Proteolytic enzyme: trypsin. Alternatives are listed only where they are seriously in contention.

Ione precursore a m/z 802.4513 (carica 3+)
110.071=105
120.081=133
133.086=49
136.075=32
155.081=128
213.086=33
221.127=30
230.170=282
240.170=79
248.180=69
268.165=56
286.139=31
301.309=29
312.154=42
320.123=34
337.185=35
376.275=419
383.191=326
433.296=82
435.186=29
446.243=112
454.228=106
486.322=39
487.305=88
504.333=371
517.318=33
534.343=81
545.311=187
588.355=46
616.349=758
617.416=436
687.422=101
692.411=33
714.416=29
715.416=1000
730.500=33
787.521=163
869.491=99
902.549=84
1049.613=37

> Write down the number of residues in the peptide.
19 amino acid residues.

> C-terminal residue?
K (lysine).

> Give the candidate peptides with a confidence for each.
(tmt)-SEVAVPGIDASTFDGIIQK(tmt) 99%

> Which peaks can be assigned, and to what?
y(1) 376.275 | y(2) 504.333 | y(3) 617.416 | y(4) 730.500 | y(5) 787.521 | y(6) 902.549 | y(7) 1049.613 | b(2) 446.243 | b(3) 545.311 | b(4) 616.349 | b(5) 715.416 | b(7) 869.491 | y(2)-18 486.322 | y(2)-17 487.305 | a(3) 517.318 | a(4) 588.355 | a(5) 687.422 | internal PG 155.081 | internal AVP 268.165 | internal GID 286.139 | internal FDG 320.123 | internal PGID 383.191 | internal PGIDA 454.228 | imm. F 120.081 | intact tag 230.170

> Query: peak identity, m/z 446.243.
The annotation at m/z 446.243 is b(2), which stands for the first 2 residues (SE), charge 1+.

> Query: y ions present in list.
y1, y2, y3, y4, y5, y6 and y7.